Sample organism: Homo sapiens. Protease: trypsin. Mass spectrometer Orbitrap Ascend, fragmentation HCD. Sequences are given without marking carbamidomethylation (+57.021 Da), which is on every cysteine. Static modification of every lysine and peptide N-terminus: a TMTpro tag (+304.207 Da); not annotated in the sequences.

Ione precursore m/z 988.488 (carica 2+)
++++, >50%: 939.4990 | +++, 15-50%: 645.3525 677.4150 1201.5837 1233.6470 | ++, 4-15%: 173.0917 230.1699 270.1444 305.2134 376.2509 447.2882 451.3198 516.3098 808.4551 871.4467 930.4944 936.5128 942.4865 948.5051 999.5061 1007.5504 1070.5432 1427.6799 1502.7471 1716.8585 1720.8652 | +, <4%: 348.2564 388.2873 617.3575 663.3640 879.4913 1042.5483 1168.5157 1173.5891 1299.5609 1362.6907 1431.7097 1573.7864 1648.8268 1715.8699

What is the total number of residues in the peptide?
The peptide is 13 residues long.

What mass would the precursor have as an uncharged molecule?
1974.961 Da, the result of (m/z minus 1.00728) times 2.

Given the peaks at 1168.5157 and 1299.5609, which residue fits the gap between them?
The gap amounts to 131.0452; the matching residue is methionine (M) at residue mass 131.0405.

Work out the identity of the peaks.
- 305.2134: tag ion
- 348.2564: a1
- 376.2509: b1
- 447.2882: b2
- 451.3198: y1
- 516.3098: b3-H3PO4
- 645.3525: b4-H3PO4
- 677.4150: y3
- 808.4551: y4
- 871.4467: b6-H3PO4
- 879.4913: y5
- 936.5128: y6
- 939.4990: precursor-H3PO4^2+
- 942.4865: b7-H3PO4
- 999.5061: b8-H3PO4
- 1007.5504: y7
- 1070.5432: b9-H3PO4
- 1168.5157: b9
- 1201.5837: b10-H3PO4
- 1233.6470: y9
- 1299.5609: b10
- 1362.6907: y10
- 1427.6799: b12-H3PO4
- 1431.7097: y11-H3PO4
- 1502.7471: y12-H3PO4

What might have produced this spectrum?
* AAS(ph)EPEAGAMPEK - 99%

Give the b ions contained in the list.
b1, b2, b9 and b10.

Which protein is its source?
Hippocampus abundant transcript-like protein 1 (MFSD14B, Q5SR56), residues 13 to 25; number of other genes with the same peptide: 1.